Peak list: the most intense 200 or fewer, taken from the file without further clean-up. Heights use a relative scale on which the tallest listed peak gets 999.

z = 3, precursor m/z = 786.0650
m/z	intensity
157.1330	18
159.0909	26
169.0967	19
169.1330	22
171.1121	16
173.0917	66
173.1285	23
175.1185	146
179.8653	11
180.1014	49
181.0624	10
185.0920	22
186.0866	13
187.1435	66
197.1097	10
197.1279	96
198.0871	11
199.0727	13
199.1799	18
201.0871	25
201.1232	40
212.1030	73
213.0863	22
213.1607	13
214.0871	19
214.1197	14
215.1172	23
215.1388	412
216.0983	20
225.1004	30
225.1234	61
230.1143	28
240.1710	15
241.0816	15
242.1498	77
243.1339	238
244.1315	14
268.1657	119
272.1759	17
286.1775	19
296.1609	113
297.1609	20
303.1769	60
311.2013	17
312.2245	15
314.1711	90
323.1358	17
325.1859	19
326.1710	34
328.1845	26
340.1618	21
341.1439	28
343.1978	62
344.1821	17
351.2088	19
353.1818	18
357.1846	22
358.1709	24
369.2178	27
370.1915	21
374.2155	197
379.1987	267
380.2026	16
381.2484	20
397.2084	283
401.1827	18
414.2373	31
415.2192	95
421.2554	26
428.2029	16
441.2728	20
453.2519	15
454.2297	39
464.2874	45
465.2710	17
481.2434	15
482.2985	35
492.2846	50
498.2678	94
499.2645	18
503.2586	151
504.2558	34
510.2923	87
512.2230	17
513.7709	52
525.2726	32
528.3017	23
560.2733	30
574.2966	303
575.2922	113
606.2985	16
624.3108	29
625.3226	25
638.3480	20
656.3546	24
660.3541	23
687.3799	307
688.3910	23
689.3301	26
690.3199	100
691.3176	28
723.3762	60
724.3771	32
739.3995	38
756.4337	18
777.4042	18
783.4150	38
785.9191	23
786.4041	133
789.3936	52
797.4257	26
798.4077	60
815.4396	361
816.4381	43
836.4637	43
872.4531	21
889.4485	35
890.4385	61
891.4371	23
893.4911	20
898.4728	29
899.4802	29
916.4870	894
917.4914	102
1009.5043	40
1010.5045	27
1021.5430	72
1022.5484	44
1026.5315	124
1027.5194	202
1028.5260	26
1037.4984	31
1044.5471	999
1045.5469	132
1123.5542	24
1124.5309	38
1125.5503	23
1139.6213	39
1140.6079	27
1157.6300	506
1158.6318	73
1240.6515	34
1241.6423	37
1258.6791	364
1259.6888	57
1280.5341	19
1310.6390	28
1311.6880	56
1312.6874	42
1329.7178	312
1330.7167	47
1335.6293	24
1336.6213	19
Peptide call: GTGLHSAVLGQPNSFTVN(+0.98)ASNAGR, fairly high, 90%
PTMs: deamidation on N18 | Elemental formula: C99H158N32O35 | Explained intensity: 12% | Bond coverage: 15 of 23 | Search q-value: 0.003
Peak annotations: y1 +R 175.1185 | y3 +AG 303.1769 | y5 +SN 504.2558 | y6 +A 575.2922 | y7 +N(+0.98) 690.3199 | y8 +V 789.3936 | y9 +T 890.4385 | y10 +F 1037.4984 | y11 +S 1124.5309 | y13 +PN 1335.6293 | b3 +GTG 216.0983 | b7 624.3108 | b8 +V 723.3762 | b9 +L 836.4637 | b10 +G 893.4911 | b11 +Q 1021.5430 | b21^2+ 1027.5194 | y2-NH3 215.1172 | b3-H2O 198.0871 | b7-H2O 606.2985 | b8-H2O^2+ 353.1818 | y7 M+1 691.3176 | b8 M+1 724.3771 | y9 M+1 891.4371 | b11 M+1 1022.5484 | y13 M+1 1336.6213

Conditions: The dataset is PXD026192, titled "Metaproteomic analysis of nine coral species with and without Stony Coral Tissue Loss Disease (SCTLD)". Sample conditions: organism: Pseudodiploria clivosa; material: coral nubbin (tissue with skeleton). Protease: trypsin. MS/MS acquired on Orbitrap Fusion Lumos.